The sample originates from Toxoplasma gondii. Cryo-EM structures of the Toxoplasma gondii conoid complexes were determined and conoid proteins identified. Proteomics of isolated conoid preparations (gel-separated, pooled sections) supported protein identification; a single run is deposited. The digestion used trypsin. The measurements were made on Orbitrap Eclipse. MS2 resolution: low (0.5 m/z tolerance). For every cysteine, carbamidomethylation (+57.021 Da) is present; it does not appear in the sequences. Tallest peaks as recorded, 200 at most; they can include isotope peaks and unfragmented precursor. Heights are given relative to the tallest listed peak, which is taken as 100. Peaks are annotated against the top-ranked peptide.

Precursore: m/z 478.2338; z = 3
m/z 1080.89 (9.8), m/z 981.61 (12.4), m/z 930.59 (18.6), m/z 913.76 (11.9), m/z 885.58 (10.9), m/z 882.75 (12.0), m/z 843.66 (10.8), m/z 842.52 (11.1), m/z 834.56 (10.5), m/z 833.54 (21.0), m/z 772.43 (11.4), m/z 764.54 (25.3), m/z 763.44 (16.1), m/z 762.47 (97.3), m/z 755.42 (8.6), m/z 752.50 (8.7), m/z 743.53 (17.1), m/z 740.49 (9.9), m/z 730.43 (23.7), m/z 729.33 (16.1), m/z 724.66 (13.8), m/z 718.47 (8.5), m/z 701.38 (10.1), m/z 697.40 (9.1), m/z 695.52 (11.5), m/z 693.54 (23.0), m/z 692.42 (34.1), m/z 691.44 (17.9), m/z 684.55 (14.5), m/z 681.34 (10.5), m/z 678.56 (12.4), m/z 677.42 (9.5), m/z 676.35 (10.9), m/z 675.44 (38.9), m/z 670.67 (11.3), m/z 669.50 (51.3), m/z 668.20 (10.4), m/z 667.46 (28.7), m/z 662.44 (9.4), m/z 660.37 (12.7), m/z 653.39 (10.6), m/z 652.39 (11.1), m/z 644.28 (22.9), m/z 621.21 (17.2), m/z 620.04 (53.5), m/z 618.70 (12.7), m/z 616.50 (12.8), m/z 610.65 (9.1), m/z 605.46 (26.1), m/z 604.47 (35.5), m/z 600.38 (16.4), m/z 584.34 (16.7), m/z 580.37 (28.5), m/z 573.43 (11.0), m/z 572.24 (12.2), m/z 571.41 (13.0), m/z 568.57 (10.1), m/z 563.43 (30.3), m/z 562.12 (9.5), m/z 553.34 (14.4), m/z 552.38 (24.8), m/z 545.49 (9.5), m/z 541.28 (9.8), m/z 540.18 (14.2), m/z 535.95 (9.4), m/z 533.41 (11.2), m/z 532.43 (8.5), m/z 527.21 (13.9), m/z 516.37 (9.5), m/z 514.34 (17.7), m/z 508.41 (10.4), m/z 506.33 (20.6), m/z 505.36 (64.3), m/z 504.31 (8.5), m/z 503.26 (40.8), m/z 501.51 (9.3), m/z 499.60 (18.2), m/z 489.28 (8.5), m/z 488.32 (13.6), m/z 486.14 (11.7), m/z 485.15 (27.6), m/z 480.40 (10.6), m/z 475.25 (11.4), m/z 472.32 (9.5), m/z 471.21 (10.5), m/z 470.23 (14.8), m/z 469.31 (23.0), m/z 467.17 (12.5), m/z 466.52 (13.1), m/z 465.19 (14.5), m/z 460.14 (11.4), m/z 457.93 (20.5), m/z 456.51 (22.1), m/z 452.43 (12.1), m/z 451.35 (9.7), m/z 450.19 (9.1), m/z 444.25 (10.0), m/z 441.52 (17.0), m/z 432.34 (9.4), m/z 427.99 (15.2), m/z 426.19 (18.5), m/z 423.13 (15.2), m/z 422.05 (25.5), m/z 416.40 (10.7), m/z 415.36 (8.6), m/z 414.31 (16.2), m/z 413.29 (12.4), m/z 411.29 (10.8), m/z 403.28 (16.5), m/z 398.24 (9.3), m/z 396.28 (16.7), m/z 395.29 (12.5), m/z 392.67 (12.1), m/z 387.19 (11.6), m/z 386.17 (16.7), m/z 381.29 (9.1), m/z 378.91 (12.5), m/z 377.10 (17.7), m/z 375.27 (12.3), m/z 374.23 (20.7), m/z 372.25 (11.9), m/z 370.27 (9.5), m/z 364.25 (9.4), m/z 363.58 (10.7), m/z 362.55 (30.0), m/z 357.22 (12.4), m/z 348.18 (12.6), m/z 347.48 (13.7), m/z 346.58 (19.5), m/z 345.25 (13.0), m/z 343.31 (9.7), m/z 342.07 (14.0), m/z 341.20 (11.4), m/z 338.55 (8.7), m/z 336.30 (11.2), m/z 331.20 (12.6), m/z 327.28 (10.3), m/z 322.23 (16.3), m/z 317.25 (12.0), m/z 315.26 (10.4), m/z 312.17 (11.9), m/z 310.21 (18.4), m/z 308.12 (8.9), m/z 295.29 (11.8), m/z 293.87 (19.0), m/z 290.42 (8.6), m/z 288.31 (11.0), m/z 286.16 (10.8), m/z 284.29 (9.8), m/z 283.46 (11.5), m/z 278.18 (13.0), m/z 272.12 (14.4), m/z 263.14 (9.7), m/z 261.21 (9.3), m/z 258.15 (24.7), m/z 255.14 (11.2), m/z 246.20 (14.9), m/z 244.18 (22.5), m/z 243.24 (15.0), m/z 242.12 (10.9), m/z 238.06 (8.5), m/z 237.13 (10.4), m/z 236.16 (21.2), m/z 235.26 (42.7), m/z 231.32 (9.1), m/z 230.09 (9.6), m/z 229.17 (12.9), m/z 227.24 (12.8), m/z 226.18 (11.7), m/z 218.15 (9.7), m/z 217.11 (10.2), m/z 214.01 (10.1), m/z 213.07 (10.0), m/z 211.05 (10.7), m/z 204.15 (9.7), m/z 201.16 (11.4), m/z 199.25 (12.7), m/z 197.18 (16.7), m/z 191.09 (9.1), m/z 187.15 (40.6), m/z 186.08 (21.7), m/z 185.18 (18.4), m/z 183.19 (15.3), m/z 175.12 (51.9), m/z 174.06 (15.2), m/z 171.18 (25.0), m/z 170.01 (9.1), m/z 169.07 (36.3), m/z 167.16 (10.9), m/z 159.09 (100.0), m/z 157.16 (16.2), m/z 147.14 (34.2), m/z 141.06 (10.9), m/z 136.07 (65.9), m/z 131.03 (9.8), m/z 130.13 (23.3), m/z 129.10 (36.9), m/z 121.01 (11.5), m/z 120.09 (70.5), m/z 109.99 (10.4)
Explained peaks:
- y1 +R, 175.12
- y2 +A, 246.20
- y3 +Q, 374.23
- y4 +M, 505.36
- y5 +V, 604.47
- y6 +A, 675.44
- y7 +S, 762.47
- y8 +A, 833.54
- y9 +P, 930.59
- y11²⁺ +DN, 580.37
- b2 +SV, 187.15
- b5 +SDN, 503.26
- b6 +P, 600.38
- a2, 159.09
- b5 iso1, 504.31
- y4 iso1, 506.33
- y6 iso1, 676.35
- y7 iso1, 763.44
- y8 iso1, 834.56
Top hit: SVSDNPASAVMQAR 99%
Mods: none | Calculated monoisotopic mass: 1431.6776 Da | Error: +1.4 ppm | Backbone bonds with an ion: 11 of 13 | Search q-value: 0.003 | Protein match: Uncharacterized protein (TGME49_315510, A0A125YVR2) | Stretches of unproven order: S1-V2, D4-N5